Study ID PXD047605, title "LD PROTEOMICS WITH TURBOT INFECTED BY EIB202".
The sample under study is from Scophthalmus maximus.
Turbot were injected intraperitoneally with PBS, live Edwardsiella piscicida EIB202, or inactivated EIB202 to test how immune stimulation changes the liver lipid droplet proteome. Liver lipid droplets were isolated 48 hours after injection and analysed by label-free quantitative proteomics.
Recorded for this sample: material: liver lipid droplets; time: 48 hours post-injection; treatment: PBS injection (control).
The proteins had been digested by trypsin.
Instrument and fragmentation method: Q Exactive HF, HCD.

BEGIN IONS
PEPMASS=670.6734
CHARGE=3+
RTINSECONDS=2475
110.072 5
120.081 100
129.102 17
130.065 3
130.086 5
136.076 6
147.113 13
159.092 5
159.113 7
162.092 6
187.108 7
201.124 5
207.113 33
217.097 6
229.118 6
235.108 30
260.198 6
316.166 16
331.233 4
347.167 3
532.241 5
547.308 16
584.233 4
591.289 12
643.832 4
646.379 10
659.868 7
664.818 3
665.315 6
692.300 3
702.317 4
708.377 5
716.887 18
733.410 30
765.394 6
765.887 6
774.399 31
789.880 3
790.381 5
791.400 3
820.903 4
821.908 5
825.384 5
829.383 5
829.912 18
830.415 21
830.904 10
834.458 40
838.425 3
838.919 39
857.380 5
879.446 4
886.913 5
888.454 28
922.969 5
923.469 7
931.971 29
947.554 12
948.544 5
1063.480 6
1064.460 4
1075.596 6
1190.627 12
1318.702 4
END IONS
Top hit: FSVEN[Deamidated]NKDQLTSVSEALK
How sure: highly likely
Runners-up: FSVENN[Deamidated]KDQLTSVSEALK (less likely)
The site of the modification is ambiguous.
Modifications: deamidation on N5
Calculated mass: 2008.9953 Da
Error: +1.5 ppm
Share of listed intensity explained: 83%
Backbone bonds with an ion: 16 of 17
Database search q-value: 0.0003
Precursor neutral mass: 2008.998 Da
Residues the ladder does not order: S14-E15
Interpreted peaks (first sequence):
147.113,y1
260.198,y2
331.233,y3
547.308,y5
646.379,y6
733.410,y7
834.458,y8
947.554,y9
1075.596,y10
1190.627,y11
1318.702,y12
659.868,y12^2
716.887,y13^2
774.399,y14^2
838.919,y15^2
888.454,y16^2
931.971,y17^2
235.108,b2
692.300,b6
1063.480,b9
532.241,b9^2
129.102,y1-H2O
130.086,y1-NH3
708.377,y13-NH3^2
765.394,y14-H2O^2
765.887,y14-NH3^2
829.912,y15-H2O^2
830.415,y15-NH3^2
879.446,y16-H2O^2
922.969,y17-H2O^2
923.469,y17-NH3^2
217.097,b2-H2O
316.166,b3-H2O
207.113,a2
159.113,int SV-CO
187.108,int SV
201.124,int VE-CO
229.118,int VE
120.081,immonium F